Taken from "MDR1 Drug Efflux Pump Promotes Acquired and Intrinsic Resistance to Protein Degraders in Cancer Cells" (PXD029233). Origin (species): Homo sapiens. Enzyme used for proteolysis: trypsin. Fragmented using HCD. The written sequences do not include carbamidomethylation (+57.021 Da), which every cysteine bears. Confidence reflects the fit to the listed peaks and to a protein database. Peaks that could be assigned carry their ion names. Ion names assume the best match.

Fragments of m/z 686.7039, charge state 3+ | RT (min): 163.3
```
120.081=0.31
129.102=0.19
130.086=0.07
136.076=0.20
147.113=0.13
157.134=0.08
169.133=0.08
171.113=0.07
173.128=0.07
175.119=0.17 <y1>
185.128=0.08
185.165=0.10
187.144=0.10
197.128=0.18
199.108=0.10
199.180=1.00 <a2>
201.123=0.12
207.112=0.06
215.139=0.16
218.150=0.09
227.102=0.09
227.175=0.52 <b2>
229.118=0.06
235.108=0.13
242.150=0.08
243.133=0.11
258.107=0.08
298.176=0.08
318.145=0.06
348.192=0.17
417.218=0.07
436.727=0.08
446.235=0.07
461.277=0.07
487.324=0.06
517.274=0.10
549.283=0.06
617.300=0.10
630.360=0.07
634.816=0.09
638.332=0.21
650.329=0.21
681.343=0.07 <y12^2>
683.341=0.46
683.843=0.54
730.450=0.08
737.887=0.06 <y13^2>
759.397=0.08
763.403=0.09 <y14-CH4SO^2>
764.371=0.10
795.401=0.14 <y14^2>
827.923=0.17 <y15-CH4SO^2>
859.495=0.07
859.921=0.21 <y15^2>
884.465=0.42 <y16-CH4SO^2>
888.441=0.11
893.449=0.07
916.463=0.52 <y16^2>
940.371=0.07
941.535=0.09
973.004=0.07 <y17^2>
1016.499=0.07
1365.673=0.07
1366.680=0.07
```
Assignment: IIIEDLLEATRSPEVGM(ox)R
Posterior probability: 0.90
PTMs: oxidation on M17; Molecular formula: C88H152N24O30S; Theoretical neutral mass: 2057.0827 Da; Bond coverage: 7 of 17; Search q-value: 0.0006; Precursor neutral mass: 2057.090 Da